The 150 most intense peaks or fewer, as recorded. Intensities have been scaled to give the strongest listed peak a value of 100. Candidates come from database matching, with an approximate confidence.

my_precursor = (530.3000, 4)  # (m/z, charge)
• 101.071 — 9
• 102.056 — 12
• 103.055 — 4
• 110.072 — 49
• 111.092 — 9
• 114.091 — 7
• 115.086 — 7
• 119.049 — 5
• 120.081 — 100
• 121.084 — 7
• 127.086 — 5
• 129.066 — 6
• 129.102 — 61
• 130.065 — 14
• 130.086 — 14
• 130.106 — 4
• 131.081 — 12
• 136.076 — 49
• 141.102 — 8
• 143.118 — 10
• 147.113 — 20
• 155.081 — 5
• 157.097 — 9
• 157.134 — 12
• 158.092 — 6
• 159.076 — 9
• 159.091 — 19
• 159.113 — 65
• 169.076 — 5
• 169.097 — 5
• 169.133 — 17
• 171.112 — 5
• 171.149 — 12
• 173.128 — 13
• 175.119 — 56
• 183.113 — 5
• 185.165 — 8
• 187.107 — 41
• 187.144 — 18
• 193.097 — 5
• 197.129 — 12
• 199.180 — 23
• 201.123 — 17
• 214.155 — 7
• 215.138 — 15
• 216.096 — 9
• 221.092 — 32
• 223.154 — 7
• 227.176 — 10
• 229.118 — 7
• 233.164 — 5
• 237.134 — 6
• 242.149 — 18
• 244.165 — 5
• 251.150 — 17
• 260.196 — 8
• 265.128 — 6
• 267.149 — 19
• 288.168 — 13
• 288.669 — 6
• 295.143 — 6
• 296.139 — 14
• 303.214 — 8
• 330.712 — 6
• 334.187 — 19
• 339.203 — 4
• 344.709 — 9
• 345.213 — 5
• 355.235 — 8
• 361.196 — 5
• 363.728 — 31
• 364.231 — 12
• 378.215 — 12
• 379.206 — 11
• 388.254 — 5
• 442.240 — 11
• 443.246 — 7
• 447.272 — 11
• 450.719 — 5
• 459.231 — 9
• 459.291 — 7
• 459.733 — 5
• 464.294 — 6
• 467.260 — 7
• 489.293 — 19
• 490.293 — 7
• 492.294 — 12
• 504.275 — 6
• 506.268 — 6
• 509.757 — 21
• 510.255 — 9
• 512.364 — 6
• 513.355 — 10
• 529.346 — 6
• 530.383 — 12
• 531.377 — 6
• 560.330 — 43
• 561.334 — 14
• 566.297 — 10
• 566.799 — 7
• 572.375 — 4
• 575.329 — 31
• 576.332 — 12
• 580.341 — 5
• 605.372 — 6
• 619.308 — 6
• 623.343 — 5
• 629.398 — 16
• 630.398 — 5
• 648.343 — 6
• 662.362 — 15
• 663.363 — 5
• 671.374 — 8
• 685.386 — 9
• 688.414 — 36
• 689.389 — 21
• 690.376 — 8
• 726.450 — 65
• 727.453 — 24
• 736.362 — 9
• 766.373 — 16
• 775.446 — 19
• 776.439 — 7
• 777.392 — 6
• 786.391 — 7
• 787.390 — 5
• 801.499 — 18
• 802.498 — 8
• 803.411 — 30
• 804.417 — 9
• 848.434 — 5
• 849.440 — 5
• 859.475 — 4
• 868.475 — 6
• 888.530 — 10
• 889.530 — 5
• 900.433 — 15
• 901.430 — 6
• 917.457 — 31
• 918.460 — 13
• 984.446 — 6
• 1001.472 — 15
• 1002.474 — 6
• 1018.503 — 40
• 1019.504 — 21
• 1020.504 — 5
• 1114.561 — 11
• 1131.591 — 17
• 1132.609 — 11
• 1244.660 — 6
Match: VSPVHLQILLTNNEAWKR
Match probability: 99%
Mass error: -1.7 ppm
Explained intensity: 39%
Protein match: Apolipoprotein L3 (APOL3, O95236)
Protein positions: 91-108
Neutral mass: 2117.171 Da
Order not fixed by the main ion series: V1-S2, P3-V4, H5-I8, N13-E14
Ion assignments:
175.119,y1
303.214,y2
489.293,y3
560.330,y4
803.411,y6
917.457,y7
459.231,y7++
1018.503,y8
509.757,y8++
1131.591,y9
566.297,y9++
1244.660,y10
868.475,y14++
187.107,b2
158.092,y1-NH3
786.391,y6-NH3
900.433,y7-NH3
450.719,y7-NH3++
1001.472,y8-NH3
1114.561,y9-NH3
859.475,y14-H2O++
169.097,b2-H2O
159.113,a2
334.187,internal-PVH
355.235,internal-LQI
379.206,internal-HLQ
447.272,internal-PVHL
492.294,internal-HLQI
575.329,internal-PVHLQ
688.414,internal-PVHLQI
101.071,imm(Q)
102.056,imm(E)
110.072,imm(H)
159.091,imm(W)
459.733,y7++ M+1
490.293,y3 M+1
510.255,y8++ M+1
561.334,y4 M+1
566.799,y9++ M+1
576.332,internal-PVHLQ M+1
787.390,y6-NH3 M+1
804.417,y6 M+1
901.430,y7-NH3 M+1
918.460,y7 M+1
1002.474,y8-NH3 M+1
1019.504,y8 M+1
1020.504,y8 M+2

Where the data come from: Sample origin: Homo sapiens. Sample details: material: peripheral blood mononuclear cells; treatment: inflammatory stimulation plus dexamethasone; extract: cytoplasmic proteins. The protease here was trypsin. Precursors were fragmented using HCD.